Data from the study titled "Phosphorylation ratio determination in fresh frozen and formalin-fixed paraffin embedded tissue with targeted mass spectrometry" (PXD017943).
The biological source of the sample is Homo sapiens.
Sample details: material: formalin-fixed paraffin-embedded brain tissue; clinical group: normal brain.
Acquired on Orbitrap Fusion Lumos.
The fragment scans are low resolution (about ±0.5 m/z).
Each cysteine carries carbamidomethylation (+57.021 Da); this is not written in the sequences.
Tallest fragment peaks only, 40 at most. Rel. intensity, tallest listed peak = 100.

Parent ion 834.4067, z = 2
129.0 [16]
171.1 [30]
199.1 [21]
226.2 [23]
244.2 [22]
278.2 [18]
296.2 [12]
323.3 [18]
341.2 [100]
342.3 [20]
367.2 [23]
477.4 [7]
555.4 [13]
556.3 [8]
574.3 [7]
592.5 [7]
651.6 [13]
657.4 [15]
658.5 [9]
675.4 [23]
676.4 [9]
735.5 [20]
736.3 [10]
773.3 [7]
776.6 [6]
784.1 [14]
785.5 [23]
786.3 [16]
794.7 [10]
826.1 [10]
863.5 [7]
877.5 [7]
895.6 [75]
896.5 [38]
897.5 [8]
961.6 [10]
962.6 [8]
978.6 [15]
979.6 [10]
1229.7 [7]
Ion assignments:
- y3, 341.2
- y9, 895.6
- y9 13C, 896.5
- a2, 171.1
- parent-H3PO4^2+, 785.5
- b4, 367.2
- b7-H3PO4, 675.4
- y2-H2O, 226.2
- y2, 244.2
- b2, 199.1
- y14^2+, 735.5
- y3-H2O, 323.3
- b3-H2O, 278.2
- y1-H2O, 129.0
- y10-H3PO4, 978.6
- y15^2+, 784.1
- y12^2+, 651.6
- b3, 296.2
- y10-H3PO4 13C, 979.6
- b7-H3PO4 13C, 676.4
- b6-H2O, 574.3
- b6, 592.5
- b7, 773.3
- b13-H3PO4, 1229.7
- y9-H2O, 877.5
Suggested sequence: TPPAPKT[Phospho]PPSSGEPPK [firm]
Share of listed intensity explained: 78%
Backbone bonds with an ion: 8 of 15
From protein: Microtubule-associated protein tau (MAPT, P10636)
Residues: 492-507
Organism: Homo sapiens
Neutral mass: 1666.799 Da